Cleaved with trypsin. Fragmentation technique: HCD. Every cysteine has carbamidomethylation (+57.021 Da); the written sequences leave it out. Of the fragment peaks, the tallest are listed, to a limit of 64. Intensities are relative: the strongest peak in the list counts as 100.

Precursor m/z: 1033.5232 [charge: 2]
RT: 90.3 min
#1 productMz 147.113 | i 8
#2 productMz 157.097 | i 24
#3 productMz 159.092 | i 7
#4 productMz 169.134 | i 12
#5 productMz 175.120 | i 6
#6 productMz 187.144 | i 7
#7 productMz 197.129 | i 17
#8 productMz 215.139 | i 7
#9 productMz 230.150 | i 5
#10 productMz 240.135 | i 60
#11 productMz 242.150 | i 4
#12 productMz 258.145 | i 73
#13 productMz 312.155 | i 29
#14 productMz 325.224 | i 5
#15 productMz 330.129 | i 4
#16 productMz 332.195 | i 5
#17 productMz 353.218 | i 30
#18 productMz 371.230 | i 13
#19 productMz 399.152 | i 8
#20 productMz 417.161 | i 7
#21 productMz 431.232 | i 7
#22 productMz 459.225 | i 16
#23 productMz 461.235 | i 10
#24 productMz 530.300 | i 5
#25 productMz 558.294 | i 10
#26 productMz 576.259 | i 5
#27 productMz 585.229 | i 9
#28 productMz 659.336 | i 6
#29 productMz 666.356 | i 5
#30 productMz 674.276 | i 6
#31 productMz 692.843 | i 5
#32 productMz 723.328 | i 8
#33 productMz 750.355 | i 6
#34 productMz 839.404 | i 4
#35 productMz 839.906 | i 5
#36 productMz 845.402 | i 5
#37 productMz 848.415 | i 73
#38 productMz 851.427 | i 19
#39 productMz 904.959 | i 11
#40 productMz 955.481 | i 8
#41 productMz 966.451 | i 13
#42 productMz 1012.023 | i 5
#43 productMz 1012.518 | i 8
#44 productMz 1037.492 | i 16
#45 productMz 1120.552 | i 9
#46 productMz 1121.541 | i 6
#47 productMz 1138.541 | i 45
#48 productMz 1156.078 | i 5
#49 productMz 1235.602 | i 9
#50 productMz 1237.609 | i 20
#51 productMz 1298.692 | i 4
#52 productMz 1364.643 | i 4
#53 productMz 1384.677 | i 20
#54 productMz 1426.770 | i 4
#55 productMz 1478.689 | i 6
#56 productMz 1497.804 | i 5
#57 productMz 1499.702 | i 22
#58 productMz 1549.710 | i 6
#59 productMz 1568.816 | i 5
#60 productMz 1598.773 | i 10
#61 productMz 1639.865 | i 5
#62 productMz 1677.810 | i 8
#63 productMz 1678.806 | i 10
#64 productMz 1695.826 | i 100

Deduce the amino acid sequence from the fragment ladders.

Converting the precursor at m/z 1033.5232 (2+) to neutral mass gives 2065.032 Da.

y ladder as read from the C-terminus, with water plus a proton (19.018) as the base:
y1 147.113: +128.095 = K
y3 332.195: +185.082 = a gap (could be A + N, or G + Q, in either order)
y4 461.235: +129.040 = E
y5 576.259: +115.024 = D
y6 723.328: +147.069 = F
y7 851.427: +128.099 = K
y8 966.451: +115.024 = D
y9 1037.492: +71.041 = A
y10 1138.541: +101.049 = T
y11 1237.609: +99.068 = V
y12 1384.677: +147.068 = F
y13 1499.702: +115.025 = D
y14 1598.773: +99.071 = V
y15 1695.826: +97.053 = P
What remains between the final y ion and the whole peptide (MH+)? 370.21 = a gap that this step does not resolve

b series, read from the N-terminus, starting from a proton (1.007):
b(n) 157.097: +156.090 = a gap (could be R, or G + V, in either order)
b(n) 258.145: +101.048 = T
b(n) 371.230: +113.085 = L/I

These steps get as far as <gap 156.090>TLPVDFVTADKFDE<gap 185.082>K, leaving the gaps open. Each L may be isoleucine.

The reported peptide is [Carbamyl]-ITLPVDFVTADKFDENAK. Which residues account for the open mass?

[Carbamyl]-I accounts for the 156.090 gap (calc. 156.090).
NA accounts for the 185.082 gap (calc. 185.080).
The peptide's calculated mass is 2065.037 Da.

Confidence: 99%
Peak labels: 147.113 y(1) | 157.097 b(1) | 169.134 PV-CO internal | 187.144 TL-CO internal | 197.129 PV internal | 215.139 TL internal | 230.150 a(2) | 240.135 b(2)-H2O | 258.145 b(2) | 312.155 PVD internal | 332.195 y(3) | 353.218 b(3)-H2O | 371.230 b(3) | 459.225 PVDF internal | 461.235 y(4) | 558.294 PVDFV internal | 576.259 y(5) | 659.336 PVDFVT internal | 692.843 y(12)²⁺ | 723.328 y(6) | 750.355 y(13)²⁺ | 839.404 y(15)-H2O²⁺ | 839.906 y(15)-NH3²⁺ | 848.415 y(15)²⁺ | 851.427 y(7) | 904.959 y(16)²⁺ | 955.481 y(17)²⁺ | 966.451 y(8) | 1037.492 y(9) | 1138.541 y(10) | 1237.609 y(11) | 1384.677 y(12) | 1499.702 y(13) | 1598.773 y(14) | 1677.810 y(15)-H2O | 1678.806 y(15)-NH3 | 1695.826 y(15)